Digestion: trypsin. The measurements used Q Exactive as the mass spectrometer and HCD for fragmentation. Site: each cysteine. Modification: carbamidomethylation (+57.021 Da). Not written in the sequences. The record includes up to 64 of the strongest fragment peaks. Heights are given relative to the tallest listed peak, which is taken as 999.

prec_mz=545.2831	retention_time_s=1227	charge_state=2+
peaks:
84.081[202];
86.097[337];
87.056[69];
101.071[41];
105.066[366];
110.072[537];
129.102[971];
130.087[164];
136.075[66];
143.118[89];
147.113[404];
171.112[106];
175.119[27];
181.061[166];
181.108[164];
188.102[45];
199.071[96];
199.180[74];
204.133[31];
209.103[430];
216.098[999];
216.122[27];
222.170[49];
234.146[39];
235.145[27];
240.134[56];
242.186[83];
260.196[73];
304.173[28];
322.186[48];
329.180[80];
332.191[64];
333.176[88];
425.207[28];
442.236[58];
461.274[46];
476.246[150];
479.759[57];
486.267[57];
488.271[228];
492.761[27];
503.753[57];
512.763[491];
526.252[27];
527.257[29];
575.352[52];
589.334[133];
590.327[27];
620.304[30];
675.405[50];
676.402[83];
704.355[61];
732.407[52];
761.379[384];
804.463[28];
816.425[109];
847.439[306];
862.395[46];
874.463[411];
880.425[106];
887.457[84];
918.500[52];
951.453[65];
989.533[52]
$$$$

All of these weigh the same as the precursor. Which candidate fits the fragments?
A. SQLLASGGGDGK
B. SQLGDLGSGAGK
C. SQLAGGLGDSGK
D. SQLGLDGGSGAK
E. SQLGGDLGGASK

B
How many b and y ions match? 6 for A, 10 for B, 6 for C, 7 for D and 7 for E.

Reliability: high
Annotation:
84.08: K-NH3 immonium
86.10: L/I immonium
101.07: Q immonium
129.10: y1-H2O
130.09: y1-NH3
147.11: y1
188.10: a2
199.07: b2-NH3
204.13: y2
216.10: b2
329.18: b3
332.19: y4
476.25: y6
492.76: y11-H2O(2+)
589.33: y7
704.36: y8
761.38: y9
874.46: y10